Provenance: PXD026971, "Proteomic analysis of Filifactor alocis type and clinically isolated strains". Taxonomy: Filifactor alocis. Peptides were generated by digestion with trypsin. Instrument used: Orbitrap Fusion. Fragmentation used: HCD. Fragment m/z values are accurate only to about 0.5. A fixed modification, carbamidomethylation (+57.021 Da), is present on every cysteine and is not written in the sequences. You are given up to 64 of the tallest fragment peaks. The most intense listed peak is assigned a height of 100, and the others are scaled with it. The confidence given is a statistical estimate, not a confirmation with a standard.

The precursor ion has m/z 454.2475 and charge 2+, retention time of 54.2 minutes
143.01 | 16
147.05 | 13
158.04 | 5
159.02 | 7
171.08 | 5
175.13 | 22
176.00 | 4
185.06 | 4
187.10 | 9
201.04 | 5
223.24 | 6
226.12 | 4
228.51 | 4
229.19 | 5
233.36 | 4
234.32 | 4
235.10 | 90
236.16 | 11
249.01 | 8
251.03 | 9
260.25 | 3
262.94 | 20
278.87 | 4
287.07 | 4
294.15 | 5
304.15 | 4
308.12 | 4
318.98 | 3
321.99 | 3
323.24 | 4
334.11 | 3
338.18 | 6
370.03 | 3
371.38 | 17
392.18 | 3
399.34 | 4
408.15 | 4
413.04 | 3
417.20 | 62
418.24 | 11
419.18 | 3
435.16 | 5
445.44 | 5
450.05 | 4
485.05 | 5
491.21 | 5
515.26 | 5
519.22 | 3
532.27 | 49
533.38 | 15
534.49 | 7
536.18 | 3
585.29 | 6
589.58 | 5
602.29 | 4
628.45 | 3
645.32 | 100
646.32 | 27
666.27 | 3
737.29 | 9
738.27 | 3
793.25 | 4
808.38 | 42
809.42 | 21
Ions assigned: 158.04 y1-17, 175.13 y1, 235.10 a2, 262.94 b2, 287.07 y2-17, 304.15 y2, 417.20 y3, 418.24 y3 isotope, 491.21 b4, 515.26 y4-17, 532.27 y4, 533.38 y4 isotope, 645.32 y5, 646.32 y5 isotope, 808.38 y6, 809.42 y6 isotope
Top candidate: VYIDLER
Assignment confidence: 0.99
Competing matches: none
Stretches of unproven order: none